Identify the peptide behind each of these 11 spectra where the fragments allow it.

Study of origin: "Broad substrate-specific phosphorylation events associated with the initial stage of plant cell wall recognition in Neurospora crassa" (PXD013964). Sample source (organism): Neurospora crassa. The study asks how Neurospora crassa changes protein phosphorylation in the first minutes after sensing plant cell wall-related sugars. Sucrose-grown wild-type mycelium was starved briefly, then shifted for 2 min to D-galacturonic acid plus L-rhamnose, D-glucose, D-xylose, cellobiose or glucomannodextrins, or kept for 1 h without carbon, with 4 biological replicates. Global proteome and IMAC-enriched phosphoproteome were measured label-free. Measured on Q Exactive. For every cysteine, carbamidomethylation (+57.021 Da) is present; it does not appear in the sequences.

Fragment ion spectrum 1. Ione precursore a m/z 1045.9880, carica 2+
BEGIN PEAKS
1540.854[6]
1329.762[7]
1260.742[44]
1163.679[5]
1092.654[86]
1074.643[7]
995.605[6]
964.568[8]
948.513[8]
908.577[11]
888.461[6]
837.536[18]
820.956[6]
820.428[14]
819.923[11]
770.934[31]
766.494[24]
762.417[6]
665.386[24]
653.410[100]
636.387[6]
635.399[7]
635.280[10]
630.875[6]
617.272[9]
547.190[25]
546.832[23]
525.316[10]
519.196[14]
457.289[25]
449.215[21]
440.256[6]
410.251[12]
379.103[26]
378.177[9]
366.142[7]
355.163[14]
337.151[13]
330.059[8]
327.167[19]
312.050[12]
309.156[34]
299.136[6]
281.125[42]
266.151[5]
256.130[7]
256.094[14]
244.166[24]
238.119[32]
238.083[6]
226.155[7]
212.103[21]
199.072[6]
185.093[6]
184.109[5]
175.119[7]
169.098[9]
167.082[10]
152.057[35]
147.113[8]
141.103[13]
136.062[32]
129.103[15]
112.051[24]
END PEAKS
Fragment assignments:
ion	m/z
y1-18	129.103
internal PA-28	141.103
y1	147.113
internal PS-18	167.082
internal PA	169.098
internal PN-28	184.109
internal PS	185.093
internal PN	212.103
y2-18	226.155
internal APS-18	238.119
y2	244.166
b3-98	256.094
internal APS	256.130
internal PAP	266.151
internal APSA	327.167
b4-98	355.163
internal PNS[Phospho]	379.103
internal PVGR	410.251
internal PSAAL	440.256
y4	457.289
y11^2	546.832
internal PNS[Phospho]PA	547.190
y13^2	630.875
y6-17	636.387
y6	653.410
y14-98^2	665.386
y7	766.494
y16-98^2	770.934
y16^2	819.923
y16^2 isotope	820.428
y8	837.536
y9	908.577
y10	995.605
y11-18	1074.643
y11	1092.654
y13	1260.742
y14-98	1329.762
y16-98	1540.854
What it could be:
  EGS[Phospho]VPNS[Phospho]PAPSAALPVGRPK (confident)
Modifications: phosphorylation on S3 and phosphorylation on S7 | Molecular formula: C84H141N25O33P2 | Monoisotopic mass: 2089.9599 Da

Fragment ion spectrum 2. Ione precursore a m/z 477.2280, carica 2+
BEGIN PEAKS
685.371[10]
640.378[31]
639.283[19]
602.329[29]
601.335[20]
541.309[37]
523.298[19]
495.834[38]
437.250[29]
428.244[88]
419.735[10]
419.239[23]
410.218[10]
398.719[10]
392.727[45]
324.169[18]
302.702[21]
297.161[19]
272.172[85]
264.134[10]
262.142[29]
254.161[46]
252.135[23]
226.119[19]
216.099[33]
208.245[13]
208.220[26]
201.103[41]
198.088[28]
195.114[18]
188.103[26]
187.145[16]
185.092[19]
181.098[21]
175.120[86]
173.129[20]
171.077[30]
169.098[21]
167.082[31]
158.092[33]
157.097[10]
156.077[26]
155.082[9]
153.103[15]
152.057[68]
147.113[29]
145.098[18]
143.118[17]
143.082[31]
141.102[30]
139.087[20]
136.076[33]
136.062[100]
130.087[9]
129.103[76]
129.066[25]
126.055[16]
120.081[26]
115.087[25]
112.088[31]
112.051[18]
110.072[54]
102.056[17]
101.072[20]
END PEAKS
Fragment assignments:
ion	m/z
Imm-R-17	112.088
y1-17	158.092
y1	175.120
a2	188.103
b2-18	198.088
b2	216.099
y2-18	254.161
y2	272.172
b3-18	297.161
b4	428.244
y5-98	541.309
y5	639.283
y6-98	640.378
What it could be:
  NTVLSS[Phospho]PR (likely)
  NTVLS[Phospho]SPR (unlikely)
Same sequence; the site is what is uncertain.

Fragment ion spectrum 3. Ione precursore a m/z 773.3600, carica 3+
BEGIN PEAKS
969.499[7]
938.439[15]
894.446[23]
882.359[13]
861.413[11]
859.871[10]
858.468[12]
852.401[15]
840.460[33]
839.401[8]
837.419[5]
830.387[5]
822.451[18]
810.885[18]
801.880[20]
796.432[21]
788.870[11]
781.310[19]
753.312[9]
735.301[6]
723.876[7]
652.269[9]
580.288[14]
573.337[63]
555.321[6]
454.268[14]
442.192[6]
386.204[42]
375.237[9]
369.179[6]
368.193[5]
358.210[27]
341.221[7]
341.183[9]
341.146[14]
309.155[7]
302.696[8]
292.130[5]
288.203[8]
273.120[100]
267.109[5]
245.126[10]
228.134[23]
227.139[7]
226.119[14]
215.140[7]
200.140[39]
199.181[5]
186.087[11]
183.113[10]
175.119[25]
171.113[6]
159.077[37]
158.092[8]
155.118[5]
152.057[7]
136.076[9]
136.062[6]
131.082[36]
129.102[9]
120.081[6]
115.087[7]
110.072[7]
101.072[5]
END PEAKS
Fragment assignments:
ion	m/z
Imm-Q	101.072
Imm-H	110.072
a2	131.082
y1-17	158.092
b2	159.077
y1	175.119
internal AN	186.087
internal NL-28	200.140
internal IT	215.140
internal PQ	226.119
internal NL	228.134
a3	245.126
internal HE	267.109
b3	273.120
y2	288.203
internal PQD	341.146
internal NLI	341.221
y3-17	358.210
b4-18	368.193
b4-17	369.179
y3	375.237
b4	386.204
internal TPQD	442.192
y5-18	555.321
y5	573.337
internal PQDSSH	652.269
y15-98^2	810.885
y8-98	840.460
y15^2	859.871
y16-98^2	861.413
y8	938.439
y9-98	969.499
What it could be:
  SANLITPQDSSHEPTS[Phospho]PTSLR (likely)
  SANLITPQDSSHEPT[Phospho]SPTSLR (unlikely)
Same sequence; the site is what is uncertain.

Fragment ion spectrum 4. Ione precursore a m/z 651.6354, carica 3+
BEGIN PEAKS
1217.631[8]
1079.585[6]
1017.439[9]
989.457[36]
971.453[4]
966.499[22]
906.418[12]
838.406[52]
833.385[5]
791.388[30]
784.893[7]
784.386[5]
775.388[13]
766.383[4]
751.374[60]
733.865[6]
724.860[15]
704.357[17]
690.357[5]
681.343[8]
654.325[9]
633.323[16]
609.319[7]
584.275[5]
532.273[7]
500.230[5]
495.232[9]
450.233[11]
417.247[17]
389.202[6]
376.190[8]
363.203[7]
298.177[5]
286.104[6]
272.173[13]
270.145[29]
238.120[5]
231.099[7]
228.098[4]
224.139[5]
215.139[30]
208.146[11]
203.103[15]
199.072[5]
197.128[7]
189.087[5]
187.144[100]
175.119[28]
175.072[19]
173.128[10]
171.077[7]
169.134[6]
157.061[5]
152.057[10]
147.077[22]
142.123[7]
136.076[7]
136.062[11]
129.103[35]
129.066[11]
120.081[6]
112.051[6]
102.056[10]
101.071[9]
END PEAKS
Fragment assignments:
ion	m/z
Imm-F	120.081
a2	147.077
b2-18	157.061
b2	175.072
y1	175.119
b3-18	270.145
y3	363.203
y7^2	376.190
b4	389.202
y4	450.233
y6	654.325
y14-98^2	690.357
y15-98^2	733.865
y7	751.374
y16-98^2	784.386
y16-98^2 isotope	784.893
y16^2	833.385
y8	838.406
y9	966.499
y10	1079.585
What it could be:
  SSLTSGS[Phospho]SSIKSPGFSTSR (possible)
  SSLTSGSS[Phospho]SIKSPGFSTSR (unlikely)
  SSLTSGSSS[Phospho]IKSPGFSTSR (unlikely)
  SSLTS[Phospho]GSSSIKSPGFSTSR (unlikely)
Same sequence; the site is what is uncertain.

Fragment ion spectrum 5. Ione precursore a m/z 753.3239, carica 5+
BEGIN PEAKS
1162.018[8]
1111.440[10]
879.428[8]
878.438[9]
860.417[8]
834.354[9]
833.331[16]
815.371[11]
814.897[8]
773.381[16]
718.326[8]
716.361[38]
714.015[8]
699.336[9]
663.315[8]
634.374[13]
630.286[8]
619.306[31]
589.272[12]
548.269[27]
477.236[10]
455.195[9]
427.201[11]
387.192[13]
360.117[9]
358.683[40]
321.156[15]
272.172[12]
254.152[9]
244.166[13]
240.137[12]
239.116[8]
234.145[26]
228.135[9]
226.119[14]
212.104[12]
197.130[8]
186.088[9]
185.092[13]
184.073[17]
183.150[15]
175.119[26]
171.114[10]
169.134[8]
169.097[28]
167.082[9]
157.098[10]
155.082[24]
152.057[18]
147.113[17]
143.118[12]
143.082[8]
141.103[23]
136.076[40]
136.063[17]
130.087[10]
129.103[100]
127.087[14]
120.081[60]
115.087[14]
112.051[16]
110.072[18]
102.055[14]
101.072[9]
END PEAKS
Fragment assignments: none
What it could be: unknown

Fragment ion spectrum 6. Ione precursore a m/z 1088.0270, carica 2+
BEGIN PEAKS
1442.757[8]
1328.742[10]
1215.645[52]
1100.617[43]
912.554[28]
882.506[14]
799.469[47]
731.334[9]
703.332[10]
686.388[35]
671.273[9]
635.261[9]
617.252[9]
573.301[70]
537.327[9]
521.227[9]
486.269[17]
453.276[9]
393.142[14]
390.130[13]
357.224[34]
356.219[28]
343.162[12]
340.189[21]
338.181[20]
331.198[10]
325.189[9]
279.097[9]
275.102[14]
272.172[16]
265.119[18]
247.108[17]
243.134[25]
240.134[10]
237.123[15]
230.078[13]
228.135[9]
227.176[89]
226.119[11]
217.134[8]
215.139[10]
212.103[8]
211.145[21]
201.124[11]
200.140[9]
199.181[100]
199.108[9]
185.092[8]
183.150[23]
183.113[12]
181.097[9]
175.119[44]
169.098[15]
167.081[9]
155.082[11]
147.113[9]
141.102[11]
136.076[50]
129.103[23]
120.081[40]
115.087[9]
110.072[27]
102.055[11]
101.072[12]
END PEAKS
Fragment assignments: none
What it could be: unidentified

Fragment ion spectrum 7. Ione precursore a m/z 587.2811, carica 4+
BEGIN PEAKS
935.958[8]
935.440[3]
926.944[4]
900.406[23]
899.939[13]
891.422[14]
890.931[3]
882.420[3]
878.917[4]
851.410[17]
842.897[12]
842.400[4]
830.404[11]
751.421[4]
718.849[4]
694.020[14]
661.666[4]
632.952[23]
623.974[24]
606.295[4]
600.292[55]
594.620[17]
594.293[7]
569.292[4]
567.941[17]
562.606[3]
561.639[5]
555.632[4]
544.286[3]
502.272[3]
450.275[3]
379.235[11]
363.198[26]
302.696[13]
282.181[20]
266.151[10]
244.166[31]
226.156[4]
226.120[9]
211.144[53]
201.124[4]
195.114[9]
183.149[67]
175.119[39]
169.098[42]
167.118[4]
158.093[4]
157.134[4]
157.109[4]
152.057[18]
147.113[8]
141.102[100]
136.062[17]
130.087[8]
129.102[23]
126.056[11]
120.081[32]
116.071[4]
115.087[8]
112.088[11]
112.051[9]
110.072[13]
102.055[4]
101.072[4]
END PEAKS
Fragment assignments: none
What it could be: unidentified

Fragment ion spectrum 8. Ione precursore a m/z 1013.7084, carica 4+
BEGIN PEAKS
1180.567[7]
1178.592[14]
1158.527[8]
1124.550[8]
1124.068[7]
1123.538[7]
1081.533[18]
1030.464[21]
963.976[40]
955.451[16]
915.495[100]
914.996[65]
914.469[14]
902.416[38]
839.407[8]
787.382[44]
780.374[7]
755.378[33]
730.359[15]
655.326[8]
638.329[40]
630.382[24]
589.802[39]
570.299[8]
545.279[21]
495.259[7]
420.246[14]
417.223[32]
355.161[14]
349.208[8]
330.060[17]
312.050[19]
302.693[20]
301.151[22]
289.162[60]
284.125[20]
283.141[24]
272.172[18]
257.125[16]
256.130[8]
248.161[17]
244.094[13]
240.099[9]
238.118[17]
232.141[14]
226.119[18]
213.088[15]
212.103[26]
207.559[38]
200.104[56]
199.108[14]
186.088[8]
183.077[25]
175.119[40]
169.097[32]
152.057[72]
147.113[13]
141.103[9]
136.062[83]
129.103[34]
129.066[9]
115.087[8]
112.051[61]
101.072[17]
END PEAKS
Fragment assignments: none
What it could be: unknown

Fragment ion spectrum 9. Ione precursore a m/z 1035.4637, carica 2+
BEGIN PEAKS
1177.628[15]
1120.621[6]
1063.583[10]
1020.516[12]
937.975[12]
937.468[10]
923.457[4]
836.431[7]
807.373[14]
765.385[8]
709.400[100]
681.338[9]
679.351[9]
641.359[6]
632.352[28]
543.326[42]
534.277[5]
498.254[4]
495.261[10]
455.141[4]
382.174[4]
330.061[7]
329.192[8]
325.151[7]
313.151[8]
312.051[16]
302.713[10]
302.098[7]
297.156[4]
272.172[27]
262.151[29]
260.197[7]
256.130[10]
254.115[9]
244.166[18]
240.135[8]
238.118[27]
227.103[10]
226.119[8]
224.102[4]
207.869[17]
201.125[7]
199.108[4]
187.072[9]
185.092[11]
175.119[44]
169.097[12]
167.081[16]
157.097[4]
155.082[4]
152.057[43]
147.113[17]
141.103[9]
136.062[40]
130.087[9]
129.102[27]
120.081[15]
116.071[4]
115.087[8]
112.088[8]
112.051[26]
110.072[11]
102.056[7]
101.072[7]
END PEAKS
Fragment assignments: none
What it could be: unidentified

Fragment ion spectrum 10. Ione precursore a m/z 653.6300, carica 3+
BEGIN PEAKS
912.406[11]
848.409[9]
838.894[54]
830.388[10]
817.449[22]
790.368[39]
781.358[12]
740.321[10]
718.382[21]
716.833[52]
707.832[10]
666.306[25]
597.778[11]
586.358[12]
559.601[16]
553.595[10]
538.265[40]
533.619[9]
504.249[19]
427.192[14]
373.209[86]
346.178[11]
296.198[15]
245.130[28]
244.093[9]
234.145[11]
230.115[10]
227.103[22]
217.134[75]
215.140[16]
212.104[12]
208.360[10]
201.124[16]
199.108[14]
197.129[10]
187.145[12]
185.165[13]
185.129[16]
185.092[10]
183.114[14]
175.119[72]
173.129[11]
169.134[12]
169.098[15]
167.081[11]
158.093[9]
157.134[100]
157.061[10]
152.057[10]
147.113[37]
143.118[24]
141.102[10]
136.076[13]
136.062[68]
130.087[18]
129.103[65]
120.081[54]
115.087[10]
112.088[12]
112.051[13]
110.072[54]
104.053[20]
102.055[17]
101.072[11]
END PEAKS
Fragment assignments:
ion	m/z
Imm-Q	101.072
Imm-E	102.055
Imm-H	110.072
Imm-R-17	112.088
Imm-F	120.081
a2	157.134
y1-17	158.093
y1	175.119
b2	185.129
internal PFT	346.178
y4	538.265
y10-98^2	597.778
y11-98^2	666.306
y12-98^2	716.833
y6	740.321
y13-98^2	790.368
y14-98^2	838.894
What it could be:
  AIPFTHTRQS[Phospho]SDFSER (likely)
  AIPFTHTRQSS[Phospho]DFSER (unlikely)
  AIPFTHT[Phospho]RQSSDFSER (unlikely)
Same sequence; the site is what is uncertain.

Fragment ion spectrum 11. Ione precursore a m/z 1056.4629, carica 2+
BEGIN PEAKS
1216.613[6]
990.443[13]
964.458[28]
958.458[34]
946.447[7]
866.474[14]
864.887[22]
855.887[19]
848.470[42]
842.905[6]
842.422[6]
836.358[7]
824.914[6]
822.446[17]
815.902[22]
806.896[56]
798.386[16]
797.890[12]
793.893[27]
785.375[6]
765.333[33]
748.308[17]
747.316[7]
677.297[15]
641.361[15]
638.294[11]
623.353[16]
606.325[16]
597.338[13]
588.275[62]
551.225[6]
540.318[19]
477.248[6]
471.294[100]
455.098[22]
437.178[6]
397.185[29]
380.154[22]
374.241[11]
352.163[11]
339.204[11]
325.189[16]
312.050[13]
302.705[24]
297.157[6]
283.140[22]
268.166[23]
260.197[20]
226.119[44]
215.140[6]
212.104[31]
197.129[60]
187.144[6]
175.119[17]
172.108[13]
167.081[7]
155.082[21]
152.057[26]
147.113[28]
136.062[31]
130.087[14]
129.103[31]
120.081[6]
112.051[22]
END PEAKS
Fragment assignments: none
What it could be: no reliable match